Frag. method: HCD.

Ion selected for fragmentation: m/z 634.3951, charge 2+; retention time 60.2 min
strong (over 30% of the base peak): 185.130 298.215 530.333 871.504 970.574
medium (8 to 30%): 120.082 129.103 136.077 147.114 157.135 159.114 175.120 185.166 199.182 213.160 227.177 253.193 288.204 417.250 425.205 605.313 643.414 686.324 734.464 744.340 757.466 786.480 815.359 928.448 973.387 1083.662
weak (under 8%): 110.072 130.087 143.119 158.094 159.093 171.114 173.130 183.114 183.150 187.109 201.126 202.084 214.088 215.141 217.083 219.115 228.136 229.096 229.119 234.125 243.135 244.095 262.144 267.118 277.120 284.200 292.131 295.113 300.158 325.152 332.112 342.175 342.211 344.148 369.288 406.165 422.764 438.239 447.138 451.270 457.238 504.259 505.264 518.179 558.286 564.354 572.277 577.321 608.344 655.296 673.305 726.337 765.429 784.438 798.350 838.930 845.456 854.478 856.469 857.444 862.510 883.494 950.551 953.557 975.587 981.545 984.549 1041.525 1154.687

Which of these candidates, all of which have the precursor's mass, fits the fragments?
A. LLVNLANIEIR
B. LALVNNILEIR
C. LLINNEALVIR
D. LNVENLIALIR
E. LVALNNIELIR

B - LALVNNILEIR.

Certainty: 99%
Peak assignments: [(157.135, "a(2)"), (158.094, "y(1)-NH3"), (175.120, "y(1)"), (185.130, "b(2)"), (185.166, "int. LV-CO"), (199.182, "int. IL-CO"), (213.160, "int. LV"), (215.141, "int. LE-CO"), (227.177, "int. IL"), (228.136, "int. NI"), (229.096, "int. NN"), (243.135, "int. LE"), (284.200, "int. ALV"), (288.204, "y(2)"), (298.215, "b(3)"), (417.250, "y(3)"), (530.333, "y(4)"), (608.344, "b(6)-NH3"), (643.414, "y(5)"), (757.466, "y(6)"), (854.478, "y(7)-NH3"), (871.504, "y(7)"), (953.557, "y(8)-NH3"), (970.574, "y(8)"), (1083.662, "y(9)"), (1154.687, "y(10)")]